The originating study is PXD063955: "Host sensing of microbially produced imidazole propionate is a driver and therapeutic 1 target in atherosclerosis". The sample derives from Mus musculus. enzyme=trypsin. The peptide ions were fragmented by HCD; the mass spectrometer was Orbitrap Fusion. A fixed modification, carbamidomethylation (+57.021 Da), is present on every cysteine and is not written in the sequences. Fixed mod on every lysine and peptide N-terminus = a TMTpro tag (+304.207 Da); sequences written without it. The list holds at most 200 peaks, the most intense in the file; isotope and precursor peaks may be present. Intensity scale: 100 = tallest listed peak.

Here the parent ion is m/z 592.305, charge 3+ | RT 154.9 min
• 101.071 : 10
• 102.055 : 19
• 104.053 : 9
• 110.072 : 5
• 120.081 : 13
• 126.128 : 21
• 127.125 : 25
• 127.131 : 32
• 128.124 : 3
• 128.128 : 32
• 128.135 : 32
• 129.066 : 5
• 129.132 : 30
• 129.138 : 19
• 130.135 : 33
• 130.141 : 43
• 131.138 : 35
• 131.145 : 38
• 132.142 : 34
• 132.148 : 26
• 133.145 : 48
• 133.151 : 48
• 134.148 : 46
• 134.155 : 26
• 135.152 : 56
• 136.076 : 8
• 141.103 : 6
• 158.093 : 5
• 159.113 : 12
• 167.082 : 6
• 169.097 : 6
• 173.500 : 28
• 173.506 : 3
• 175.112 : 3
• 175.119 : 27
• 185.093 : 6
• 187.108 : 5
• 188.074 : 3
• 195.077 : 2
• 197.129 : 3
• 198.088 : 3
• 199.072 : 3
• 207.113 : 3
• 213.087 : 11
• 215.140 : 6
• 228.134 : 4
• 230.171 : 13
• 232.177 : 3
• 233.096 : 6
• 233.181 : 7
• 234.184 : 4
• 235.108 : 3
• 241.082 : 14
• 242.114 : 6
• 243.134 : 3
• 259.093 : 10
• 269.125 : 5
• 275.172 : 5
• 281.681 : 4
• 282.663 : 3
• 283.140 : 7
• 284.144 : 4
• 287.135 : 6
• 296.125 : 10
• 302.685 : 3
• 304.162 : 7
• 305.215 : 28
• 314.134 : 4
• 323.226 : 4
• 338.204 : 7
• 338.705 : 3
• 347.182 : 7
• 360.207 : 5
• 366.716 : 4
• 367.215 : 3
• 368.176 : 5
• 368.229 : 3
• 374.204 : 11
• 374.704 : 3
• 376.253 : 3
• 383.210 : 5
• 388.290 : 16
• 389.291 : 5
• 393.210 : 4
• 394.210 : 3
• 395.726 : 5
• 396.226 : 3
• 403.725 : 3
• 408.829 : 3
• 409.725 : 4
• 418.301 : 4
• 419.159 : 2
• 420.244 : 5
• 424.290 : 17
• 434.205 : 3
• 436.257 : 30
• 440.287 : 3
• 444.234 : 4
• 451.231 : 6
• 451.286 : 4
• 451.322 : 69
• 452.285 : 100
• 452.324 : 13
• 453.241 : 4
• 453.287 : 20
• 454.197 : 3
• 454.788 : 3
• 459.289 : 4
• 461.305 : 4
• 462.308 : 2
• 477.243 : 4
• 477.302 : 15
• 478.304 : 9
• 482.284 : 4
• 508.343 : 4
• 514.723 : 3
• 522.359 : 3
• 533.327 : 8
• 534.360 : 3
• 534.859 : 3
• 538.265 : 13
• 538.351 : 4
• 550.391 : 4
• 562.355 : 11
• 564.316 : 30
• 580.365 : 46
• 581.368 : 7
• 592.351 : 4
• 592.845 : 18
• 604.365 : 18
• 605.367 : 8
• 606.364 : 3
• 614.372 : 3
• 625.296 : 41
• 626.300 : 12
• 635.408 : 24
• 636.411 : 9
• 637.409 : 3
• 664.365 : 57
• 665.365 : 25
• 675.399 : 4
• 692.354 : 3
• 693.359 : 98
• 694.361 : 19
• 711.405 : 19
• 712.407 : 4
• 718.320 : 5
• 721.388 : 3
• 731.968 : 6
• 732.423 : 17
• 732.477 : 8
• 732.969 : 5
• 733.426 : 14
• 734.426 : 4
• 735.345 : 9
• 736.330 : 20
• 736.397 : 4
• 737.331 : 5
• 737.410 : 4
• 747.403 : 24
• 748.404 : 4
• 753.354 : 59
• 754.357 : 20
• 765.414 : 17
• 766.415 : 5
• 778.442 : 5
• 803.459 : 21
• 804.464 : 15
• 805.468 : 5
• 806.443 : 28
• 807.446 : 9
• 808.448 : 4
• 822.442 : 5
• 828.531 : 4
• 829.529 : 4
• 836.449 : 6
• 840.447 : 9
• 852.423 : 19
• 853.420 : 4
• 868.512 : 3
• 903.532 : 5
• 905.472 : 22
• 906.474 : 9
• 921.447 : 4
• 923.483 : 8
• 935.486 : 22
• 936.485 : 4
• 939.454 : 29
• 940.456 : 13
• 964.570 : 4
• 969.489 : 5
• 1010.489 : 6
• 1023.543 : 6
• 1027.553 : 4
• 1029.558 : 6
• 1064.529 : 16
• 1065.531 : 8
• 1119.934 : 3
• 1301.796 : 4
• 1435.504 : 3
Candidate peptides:
#1 FPDTASVQSSFER (99%)
Chemical formula: C72[13C]7H120N18[15N]2O26
Theoretical neutral mass: 1773.8858 Da
Explained intensity: 53%
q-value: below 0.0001
Source protein: SAFB-like transcription modulator (Sltm, Q8CH25)
Taxon: Mus musculus
Interpreted peaks:
ion	m/z
imm(Q)	101.071
imm(E)	102.055
imm(F)	120.081
reporter ion	126.128
reporter ion	127.125
reporter ion	127.131
reporter ion	128.124
reporter ion	128.128
reporter ion	128.135
reporter ion	129.132
reporter ion	129.138
reporter ion	130.135
reporter ion	130.141
reporter ion	131.138
reporter ion	131.145
reporter ion	132.142
reporter ion	132.148
reporter ion	133.145
reporter ion	133.151
reporter ion	134.148
reporter ion	134.155
reporter ion	135.152
y(1)-NH3	158.093
y(1)	175.119
y(2)-NH3	287.135
int. PDT-H2O	296.125
y(2)	304.162
cleaved tag	305.215
int. PDT	314.134
y(6)-H2O(2+)	368.176
a(1)	424.290
y(3)-NH3	434.205
y(3)	451.231
b(1)	452.285
b(1) 13C	453.287
y(4)	538.265
y(5)	625.296
y(5) 13C	626.300
b(3)	664.365
b(3) 13C	665.365
y(6)-H2O	735.345
y(6)-NH3	736.330
y(6)-NH3 13C	737.331
b(4)-H2O	747.403
b(4)-H2O 13C	748.404
y(6)	753.354
y(6) 13C	754.357
b(4)	765.414
b(4) 13C	766.415
b(5)	836.449
y(7)	852.423
y(7) 13C	853.420
b(6)-H2O	905.472
b(6)-H2O 13C	906.474
y(8)-H2O	921.447
b(6)	923.483
y(8)	939.454
y(8) 13C	940.456
y(9)	1010.489
Further peaks fit a co-eluting peptide: MQEIEEMEK, charge 3, m/z 592.31; its peaks: y(1) 451.322, b(2) 564.316, y(2) 580.365, b(3) 693.359, y(3) 711.405, b(4) 806.443, y(4) 840.447, b(5) 935.486, y(5) 969.489, b(6) 1064.529